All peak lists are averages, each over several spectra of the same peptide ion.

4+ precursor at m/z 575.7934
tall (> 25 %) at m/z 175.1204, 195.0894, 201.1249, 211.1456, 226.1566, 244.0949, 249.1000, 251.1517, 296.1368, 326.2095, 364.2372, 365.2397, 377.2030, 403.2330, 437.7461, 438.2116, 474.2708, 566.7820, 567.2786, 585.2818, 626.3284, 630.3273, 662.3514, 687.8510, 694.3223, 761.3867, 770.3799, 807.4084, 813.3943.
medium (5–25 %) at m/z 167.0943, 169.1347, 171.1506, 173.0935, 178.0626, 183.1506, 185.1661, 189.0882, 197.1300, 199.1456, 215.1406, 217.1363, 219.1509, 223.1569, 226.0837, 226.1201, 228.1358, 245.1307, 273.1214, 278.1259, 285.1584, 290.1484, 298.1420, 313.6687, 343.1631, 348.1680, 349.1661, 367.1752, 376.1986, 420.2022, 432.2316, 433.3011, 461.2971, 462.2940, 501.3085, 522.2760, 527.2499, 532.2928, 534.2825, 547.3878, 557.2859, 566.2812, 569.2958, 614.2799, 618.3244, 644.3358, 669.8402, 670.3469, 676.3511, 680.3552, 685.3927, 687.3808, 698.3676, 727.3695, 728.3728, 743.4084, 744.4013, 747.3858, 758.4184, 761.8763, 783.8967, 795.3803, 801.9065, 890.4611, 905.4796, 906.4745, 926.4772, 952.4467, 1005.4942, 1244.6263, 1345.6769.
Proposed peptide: GHTAAFIDLSGPKDEVSTALDR
Certainty: 0.99
Elemental formula: C99H158N28O35; Intensity explained: 42%
Interpreted peaks: 662.3514 = y6+; 474.2708 = y4+; 175.1204 = y1+; 195.0894 = b2+; 403.2330 = y3+; 585.2818 = b6+; 813.3943 = b8+; 687.8510 = y13++; 438.2116 = b5+; 770.3799 = b15++; 201.1249 = internal LS; 296.1368 = b3+; 226.1566 = internal PK; 801.9065 = y15++; 290.1484 = y2+; 744.4013 = y14++; 743.4084 = y7-H2O+; 1005.4942 = y9+; 698.3676 = b7+; 644.3358 = y12++; 173.0935 = internal TA; 557.2859 = a6+; 349.1661 = b4-H2O+; 420.2022 = b5-H2O+; 167.0943 = a2+; 278.1259 = b3-H2O+; 367.1752 = b4+; 569.2958 = internal PKDEV; 795.3803 = b8-H2O+; 273.1214 = y2-NH3+; 926.4772 = b9+; 680.3552 = b7-H2O+; 890.4611 = y8+; 189.0882 = internal ST

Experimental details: Sample source (organism): Escherichia coli. Peptide fragmentation: HCD.